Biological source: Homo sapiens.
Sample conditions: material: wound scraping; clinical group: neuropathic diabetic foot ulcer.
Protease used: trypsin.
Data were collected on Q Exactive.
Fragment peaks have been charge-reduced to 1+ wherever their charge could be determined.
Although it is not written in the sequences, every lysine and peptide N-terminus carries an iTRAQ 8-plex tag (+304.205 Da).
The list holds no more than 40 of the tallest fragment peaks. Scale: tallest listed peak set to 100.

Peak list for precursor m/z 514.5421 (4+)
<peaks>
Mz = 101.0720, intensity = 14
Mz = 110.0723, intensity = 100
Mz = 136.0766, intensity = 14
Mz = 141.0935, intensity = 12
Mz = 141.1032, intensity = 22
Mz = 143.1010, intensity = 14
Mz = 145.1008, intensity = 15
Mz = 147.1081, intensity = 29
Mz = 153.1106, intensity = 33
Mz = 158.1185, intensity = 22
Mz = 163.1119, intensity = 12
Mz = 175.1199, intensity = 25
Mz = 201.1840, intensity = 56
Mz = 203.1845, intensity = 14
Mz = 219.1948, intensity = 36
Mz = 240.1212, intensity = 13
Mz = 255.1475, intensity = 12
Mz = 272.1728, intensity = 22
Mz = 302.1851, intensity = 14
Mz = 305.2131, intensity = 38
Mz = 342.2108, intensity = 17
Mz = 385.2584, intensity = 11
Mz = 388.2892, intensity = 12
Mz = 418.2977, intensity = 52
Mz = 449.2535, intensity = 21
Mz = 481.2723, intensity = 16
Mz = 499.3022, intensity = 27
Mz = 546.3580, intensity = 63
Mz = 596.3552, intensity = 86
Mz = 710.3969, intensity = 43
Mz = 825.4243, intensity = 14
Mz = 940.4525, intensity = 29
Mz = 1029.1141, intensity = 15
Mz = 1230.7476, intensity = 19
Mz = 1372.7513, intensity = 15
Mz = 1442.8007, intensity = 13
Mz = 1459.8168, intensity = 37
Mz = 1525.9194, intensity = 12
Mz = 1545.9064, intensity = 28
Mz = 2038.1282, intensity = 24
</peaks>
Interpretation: LQHKDDNPNLPR (confidence 0.99)
Molecular formula: C75[13C]14H147N27[15N]2O26
Error: -4.3 ppm
Share of listed intensity explained: 60%
Backbone bonds with an ion: 11 of 11
From protein: Albumin (ALB, P02768)
Protein positions: 127-138
Protein's organism: Homo sapiens
Peak labels: immonium Q (101.0720), immonium H (110.0723), y1 (175.1199), y2-NH3 (255.1475), y2 (272.1728), cleaved tag (305.2131), b3 2+ (342.2108), y3 (385.2584), b1 (418.2977), y4 (499.3022), b2 (546.3580), y5 (596.3552), y6 (710.3969), y7 (825.4243), y8 (940.4525), b5 (1230.7476), y9 (1372.7513), b7-NH3 (1442.8007), b7 (1459.8168)